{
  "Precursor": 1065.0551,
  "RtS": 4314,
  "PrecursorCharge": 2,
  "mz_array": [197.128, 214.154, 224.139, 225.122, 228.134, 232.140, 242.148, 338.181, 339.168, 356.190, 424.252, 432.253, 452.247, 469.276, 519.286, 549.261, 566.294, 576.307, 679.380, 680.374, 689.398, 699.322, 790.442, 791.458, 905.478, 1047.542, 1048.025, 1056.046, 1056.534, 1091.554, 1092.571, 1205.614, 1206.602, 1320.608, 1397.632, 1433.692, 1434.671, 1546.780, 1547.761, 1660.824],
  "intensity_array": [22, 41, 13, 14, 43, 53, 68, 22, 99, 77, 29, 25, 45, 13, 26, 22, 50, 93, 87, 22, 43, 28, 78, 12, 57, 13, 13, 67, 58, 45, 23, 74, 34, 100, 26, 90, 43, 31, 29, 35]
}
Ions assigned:
y12: 1320.608
b3-NH3: 339.168
y6: 576.307
y13: 1433.692
b6-NH3: 679.380
y8: 790.442
b3: 356.190
y11: 1205.614
b2: 242.148
parent-H2O²⁺: 1056.046
parent-NH3²⁺: 1056.534
y9: 905.478
y2: 232.140
b5-NH3: 566.294
b4-NH3: 452.247
y10: 1091.554
int(LN): 228.134
y7: 689.398
a2: 214.154
y15: 1660.824
y14: 1546.780
y5: 519.286
y4: 432.253
b3-H2O: 338.181
b2-NH3: 225.122
b4: 469.276
b2-H2O: 224.139
Ranking:
1. QLNLNLLDNWDTLGSTVGR | 0.99
Chemical formula: C92H149N27O31
Theoretical neutral mass: 2128.0913 Da
Mass error: +2.0 ppm
Matched intensity: 82%
Cleavages seen: 15 of 18
From protein: Apolipoprotein A-I (Apoa1, P04639)
Position in protein: 64-82
Species: Rattus norvegicus
Measured neutral mass: 2128.096 Da
Stretches of unproven order: Q1-L2, T16-V17, G18-R19

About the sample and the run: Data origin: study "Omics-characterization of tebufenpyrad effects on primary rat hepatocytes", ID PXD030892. The sample material stems from Rattus norvegicus. Conditions of this sample: treatment: vehicle (DMSO); dose: 0 µM (1% DMSO); time: 24 h. The peptides result from digestion with trypsin. The mass spectrometer used for acquisition was Q Exactive.